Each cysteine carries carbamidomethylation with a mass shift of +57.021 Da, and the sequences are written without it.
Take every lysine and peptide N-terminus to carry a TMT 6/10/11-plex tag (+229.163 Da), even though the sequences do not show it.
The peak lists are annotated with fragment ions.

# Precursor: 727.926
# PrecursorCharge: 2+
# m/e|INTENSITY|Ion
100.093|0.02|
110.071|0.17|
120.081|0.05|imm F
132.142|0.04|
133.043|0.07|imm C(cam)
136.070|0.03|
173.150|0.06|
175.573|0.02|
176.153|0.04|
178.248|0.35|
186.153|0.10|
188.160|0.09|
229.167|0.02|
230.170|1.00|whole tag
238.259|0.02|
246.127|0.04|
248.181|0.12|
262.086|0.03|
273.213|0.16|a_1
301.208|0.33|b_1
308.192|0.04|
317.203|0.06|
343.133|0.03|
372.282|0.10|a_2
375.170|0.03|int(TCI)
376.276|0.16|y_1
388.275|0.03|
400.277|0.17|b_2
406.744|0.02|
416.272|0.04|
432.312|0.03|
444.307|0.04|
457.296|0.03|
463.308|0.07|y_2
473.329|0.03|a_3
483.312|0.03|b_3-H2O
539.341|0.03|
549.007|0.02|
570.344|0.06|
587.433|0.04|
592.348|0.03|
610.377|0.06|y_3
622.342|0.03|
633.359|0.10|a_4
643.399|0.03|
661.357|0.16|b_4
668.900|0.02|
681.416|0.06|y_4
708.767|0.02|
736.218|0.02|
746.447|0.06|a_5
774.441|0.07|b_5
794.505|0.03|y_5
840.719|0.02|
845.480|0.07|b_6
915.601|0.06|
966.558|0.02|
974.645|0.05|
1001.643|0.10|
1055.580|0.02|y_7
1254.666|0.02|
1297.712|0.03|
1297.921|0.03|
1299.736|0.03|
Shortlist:
#1 AVTCIAFSK: 99%
Elemental formula: C60[13C]8H113N13[15N]2O17S; Explained intensity: 56%; Cleavages seen: 7 of 8; Observed mass: 1453.837 Da; Stretches of unproven order: T3-C4

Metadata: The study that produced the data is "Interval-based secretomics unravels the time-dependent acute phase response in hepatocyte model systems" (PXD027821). Sample organism: Homo sapiens. Experimental condition: material: secretome (cell culture supernatant). Proteolysis was carried out with trypsin. Spectrometer: Q Exactive.